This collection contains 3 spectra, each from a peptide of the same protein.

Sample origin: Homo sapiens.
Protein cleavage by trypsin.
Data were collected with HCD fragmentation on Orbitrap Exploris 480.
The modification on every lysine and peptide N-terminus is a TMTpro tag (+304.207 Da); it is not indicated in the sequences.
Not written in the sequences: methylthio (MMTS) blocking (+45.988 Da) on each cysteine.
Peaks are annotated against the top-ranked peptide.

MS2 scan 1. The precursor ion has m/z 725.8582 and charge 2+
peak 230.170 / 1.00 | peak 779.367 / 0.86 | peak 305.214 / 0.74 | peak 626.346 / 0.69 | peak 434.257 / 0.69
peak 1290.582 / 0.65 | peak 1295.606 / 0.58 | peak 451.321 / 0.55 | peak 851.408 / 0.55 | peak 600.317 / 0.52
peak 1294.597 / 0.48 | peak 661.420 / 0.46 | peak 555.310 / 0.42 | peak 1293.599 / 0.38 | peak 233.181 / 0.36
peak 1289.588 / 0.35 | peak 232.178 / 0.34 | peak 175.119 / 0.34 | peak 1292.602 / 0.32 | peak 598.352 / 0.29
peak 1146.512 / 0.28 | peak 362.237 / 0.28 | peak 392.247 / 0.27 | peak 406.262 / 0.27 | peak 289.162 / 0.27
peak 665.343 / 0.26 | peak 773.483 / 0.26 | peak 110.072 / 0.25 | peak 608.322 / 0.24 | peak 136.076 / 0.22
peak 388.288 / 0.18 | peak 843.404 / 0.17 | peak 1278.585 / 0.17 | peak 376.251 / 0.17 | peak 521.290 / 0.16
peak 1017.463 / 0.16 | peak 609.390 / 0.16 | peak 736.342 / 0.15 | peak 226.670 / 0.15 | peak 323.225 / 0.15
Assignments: 305.214 intact tag, 406.262 a1, 434.257 b1, 451.321 y1, 521.290 b2, 600.317 y2, 608.322 b3, 665.343 b4, 843.404 y5, 851.408 b6, 1017.463 y7
Candidates, best first:
1. ESSGADCK (secure)

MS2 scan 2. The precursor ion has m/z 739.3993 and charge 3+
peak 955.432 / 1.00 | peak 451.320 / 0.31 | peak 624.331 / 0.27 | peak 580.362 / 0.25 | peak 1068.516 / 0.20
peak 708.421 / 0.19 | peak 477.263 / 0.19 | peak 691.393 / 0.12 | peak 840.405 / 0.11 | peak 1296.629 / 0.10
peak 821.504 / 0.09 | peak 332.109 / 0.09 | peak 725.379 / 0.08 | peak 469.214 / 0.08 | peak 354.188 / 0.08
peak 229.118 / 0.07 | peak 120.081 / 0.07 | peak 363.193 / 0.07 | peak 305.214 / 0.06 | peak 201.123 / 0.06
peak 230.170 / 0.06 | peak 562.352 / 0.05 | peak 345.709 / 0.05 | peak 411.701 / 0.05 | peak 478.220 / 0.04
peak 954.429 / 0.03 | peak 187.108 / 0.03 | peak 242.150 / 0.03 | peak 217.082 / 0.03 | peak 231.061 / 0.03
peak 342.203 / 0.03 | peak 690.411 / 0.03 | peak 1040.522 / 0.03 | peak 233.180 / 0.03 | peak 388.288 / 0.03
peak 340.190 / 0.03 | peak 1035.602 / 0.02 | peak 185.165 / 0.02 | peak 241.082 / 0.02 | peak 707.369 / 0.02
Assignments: 120.081 Imm-F, 201.123 internal DI-CO, 217.082 internal TD, 229.118 internal DI, 231.061 internal DD, 242.150 internal IQ, 305.214 intact tag, 332.109 internal TDD, 342.203 internal DII, 345.709 y3-H2O++, 451.320 y1, 477.263 b2, 562.352 y2-H2O, 580.362 y2, 624.331 b3, 690.411 y3-H2O, 691.393 y3-NH3, 707.369 b4-H2O, 708.421 y3, 725.379 b4, 821.504 y4, 840.405 b5, 955.432 b6, 1035.602 y6, 1040.522 a7, 1068.516 b7, 1296.629 b9
Candidates, best first:
1. GDFTDDIIDVIQEK (secure)

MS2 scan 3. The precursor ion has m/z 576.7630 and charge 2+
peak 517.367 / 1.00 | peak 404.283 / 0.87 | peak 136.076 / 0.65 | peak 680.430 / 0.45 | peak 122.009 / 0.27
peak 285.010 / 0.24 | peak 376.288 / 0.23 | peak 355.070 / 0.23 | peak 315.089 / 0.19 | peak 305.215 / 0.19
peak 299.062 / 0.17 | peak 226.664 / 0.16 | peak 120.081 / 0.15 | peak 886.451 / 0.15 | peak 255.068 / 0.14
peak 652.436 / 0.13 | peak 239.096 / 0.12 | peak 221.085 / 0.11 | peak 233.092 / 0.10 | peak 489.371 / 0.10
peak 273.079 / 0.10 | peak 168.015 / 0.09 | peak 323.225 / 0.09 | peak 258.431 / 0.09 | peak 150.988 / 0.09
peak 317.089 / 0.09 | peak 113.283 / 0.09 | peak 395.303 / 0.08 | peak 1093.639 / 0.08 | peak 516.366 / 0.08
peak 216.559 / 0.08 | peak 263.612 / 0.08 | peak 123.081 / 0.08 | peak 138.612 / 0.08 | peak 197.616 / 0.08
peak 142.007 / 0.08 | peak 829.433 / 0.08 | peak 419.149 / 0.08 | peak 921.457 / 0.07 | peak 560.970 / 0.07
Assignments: 136.076 Imm-Y, 168.015 y1, 305.215 intact tag, 376.288 a1, 404.283 b1, 489.371 a2, 517.367 b2, 652.436 a3, 680.430 b3, 829.433 b4, 886.451 b5
Candidates, best first:
1. VLYCGVC (secure)

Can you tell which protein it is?
Density-regulated protein (DENR, O43583).

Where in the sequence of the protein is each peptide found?
ESSGADCK (7-14), VLYCGVC (31-37), GDFTDDIIDVIQEK (168-181).

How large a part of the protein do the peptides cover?
covered=29; length=198 residues; coverage=15%